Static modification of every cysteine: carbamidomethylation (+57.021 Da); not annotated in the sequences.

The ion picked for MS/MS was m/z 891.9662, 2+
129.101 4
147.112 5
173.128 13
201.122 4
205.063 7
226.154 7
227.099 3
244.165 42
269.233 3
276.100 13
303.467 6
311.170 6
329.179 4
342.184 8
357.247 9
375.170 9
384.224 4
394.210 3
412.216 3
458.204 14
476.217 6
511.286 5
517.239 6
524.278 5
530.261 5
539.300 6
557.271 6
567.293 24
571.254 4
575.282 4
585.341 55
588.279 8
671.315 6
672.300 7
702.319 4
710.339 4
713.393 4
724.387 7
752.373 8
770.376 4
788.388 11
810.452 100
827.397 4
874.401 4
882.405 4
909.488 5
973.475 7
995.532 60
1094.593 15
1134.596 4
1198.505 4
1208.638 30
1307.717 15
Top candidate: SIAGM[Oxidation]VNVGQPGAPMLPK (0.99)
Mods: oxidation on M5; Elemental formula: C77H131N21O23S2; Monoisotopic mass: 1781.9168 Da; Error: +0.6 ppm; Share of listed intensity explained: 85%; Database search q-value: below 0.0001; From protein: Malate dehydrogenase (BATR1942_12745, A0ABM5M063); Measured neutral mass: 1781.918 Da; Order not fixed by the main ion series: S1-I2, A3-G4, G9-Q10, G12-A13, P14-M15
Identified fragments:
129.101,y1-H2O
147.112,y1
173.128,a2
201.122,b2
205.063,internal GM[Oxidation]
226.154,y2-H2O
244.165,y2
276.100,internal AGM[Oxidation]
311.170,b4-H2O
329.179,b4
342.184,internal PML
357.247,y3
375.170,internal AGM[Oxidation]V
412.216,b5-CH4SO
458.204,b5-H2O
476.217,b5
511.286,b6-CH4SO
539.300,y11-NH3++
557.271,b6-H2O
567.293,internal PGAPML
575.282,b6
585.341,y5
671.315,b7-H2O
672.300,b7-NH3
713.393,y7
770.376,b8-H2O
788.388,b8
810.452,y8
827.397,b9-H2O
973.475,b10
995.532,y10
1094.593,y11
1208.638,y12
1307.717,y13

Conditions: Source species: Bacillus atrophaeus ATCC 9372. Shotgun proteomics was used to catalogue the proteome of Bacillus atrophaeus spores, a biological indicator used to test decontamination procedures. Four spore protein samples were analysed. The sample: strain: ATCC 9372; material: spores; extract: SDS-PAGE single band, trypsin digest. Protein cleavage by trypsin. The instrument in this experiment was Q Exactive HF.